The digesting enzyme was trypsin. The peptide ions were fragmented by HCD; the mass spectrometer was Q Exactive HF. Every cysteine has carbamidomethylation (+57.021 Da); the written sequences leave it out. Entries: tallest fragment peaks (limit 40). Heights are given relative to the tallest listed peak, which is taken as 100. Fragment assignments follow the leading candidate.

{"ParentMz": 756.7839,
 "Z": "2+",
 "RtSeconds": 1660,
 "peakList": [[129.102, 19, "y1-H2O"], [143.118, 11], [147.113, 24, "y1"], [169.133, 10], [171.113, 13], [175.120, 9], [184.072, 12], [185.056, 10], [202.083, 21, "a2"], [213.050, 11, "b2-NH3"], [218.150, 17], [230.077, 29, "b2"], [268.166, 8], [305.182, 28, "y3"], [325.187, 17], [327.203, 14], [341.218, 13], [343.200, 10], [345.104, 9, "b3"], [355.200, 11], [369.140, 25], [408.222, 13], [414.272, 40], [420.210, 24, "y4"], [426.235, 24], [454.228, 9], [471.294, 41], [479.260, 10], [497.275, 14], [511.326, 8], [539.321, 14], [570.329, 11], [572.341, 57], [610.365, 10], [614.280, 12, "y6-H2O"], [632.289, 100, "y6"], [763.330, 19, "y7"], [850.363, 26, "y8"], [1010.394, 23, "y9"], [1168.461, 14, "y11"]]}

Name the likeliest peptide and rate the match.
{"NDDGTCSMPDDGTK": "99%"}

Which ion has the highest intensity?
Ion y6 is the peak at m/z 632.289: the last 6 residues (PDDGTK), charge 1+.

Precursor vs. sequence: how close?
The error is +1.9 ppm relative to the theoretical m/z of 756.7825.

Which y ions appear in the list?
y1, y3, y4, y6, y7, y8, y9 and y11.

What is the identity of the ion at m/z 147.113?
m/z 147.113 is assigned as y1, that is, the last residue (K), charge 1+.